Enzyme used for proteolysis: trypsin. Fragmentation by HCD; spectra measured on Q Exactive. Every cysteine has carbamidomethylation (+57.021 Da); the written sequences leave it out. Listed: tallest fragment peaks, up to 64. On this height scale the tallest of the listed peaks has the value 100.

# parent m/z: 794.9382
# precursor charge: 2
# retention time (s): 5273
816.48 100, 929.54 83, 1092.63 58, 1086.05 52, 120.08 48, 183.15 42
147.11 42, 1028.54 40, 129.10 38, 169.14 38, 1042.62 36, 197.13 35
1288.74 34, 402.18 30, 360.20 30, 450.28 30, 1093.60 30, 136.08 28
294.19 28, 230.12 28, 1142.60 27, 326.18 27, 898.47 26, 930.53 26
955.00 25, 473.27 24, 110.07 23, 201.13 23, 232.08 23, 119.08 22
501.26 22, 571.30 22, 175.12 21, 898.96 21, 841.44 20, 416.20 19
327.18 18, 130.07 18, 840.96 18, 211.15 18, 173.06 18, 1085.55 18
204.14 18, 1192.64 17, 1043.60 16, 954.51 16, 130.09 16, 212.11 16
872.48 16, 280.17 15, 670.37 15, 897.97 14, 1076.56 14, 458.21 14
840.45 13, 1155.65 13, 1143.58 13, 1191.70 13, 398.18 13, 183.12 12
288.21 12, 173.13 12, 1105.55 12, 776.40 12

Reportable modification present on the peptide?
No.

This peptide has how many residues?
Residues: 14.

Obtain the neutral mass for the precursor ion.
Taking the proton mass 1.00728 off the m/z and then multiplying by 2 gives 1587.862 Da.

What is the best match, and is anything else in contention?
* GDQPVYLPTQMLVK, 99%

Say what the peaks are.
816.48 y7 | 929.54 y8 | 1092.63 y9 | 147.11 y1 | 129.10 y1-H2O | 1288.74 y11 | 360.20 PVY internal | 136.08 imm. Y | 571.30 PTQML internal | 173.06 b2 | 130.09 y1-NH3 | 670.37 PTQMLV internal | 1191.70 y10 | 398.18 b4

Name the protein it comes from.
Tyrosine-protein kinase receptor UFO (AXL, P30530), residues 638 to 651.

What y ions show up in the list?
y1, y7, y8, y9, y10 and y11.

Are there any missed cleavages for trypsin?
No.